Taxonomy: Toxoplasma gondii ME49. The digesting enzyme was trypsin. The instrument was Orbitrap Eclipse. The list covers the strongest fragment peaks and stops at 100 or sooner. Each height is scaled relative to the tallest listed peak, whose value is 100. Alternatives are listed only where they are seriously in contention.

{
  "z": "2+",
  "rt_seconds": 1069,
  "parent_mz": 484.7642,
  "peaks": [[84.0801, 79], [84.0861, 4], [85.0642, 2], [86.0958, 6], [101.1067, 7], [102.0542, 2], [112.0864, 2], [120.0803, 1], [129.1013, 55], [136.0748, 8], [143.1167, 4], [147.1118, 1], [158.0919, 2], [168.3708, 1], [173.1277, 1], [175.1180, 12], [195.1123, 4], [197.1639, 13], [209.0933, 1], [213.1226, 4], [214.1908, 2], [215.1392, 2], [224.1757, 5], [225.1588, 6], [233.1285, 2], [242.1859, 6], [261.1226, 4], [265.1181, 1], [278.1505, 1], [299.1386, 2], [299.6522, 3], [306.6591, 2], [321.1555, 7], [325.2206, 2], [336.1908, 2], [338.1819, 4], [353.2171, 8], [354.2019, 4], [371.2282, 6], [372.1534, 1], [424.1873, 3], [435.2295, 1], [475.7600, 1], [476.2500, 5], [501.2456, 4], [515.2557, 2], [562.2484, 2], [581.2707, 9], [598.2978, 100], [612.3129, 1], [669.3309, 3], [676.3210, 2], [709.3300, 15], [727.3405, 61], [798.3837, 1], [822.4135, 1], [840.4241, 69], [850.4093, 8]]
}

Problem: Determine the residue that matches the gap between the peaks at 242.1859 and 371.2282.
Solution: Between the peaks lies a gap of 129.0423, matching glutamate (E), for which the residue mass is 129.0426.

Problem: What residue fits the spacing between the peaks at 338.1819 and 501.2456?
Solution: The gap comes to 163.0637. The residue that fits is tyrosine (Y), residue mass 163.0633.

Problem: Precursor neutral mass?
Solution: That works out to 967.514 Da: (m/z − 1.00728) × 2.

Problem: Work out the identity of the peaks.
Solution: 84.0801 [Imm-K-NH3]; 86.0958 [Imm-L/I]; 101.1067 [a1]; 102.0542 [Imm-E]; 112.0864 [Imm-R-NH3]; 136.0748 [Imm-Y]; 158.0919 [y1-NH3]; 175.1180 [y1]; 214.1908 [a2]; 224.1757 [b2-H2O]; 225.1588 [b2-NH3]; 233.1285 [internal PY-CO]; 242.1859 [b2]; 261.1226 [internal PY]; 299.6522 [y4++]; 321.1555 [y2-NH3]; 338.1819 [y2]; 353.2171 [b3-H2O]; 354.2019 [b3-NH3]; 371.2282 [b3]; 424.1873 [internal PYY]; 475.7600 [precursor-H2O++]; 476.2500 [precursor-NH3++]; 501.2456 [y3]; 581.2707 [y4-NH3]; 598.2978 [y4]; 709.3300 [y5-H2O]; 727.3405 [y5]; 822.4135 [y6-H2O]; 840.4241 [y6]

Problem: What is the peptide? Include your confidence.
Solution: KLEPYYR 99%

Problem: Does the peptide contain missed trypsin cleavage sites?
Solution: 1 altogether: after K1.

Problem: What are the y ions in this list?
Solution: y1, y2, y3, y4, y5 and y6.

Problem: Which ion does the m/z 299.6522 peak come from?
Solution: m/z 299.6522 is assigned as y4++, that is, the last 4 residues (PYYR), charge 2+.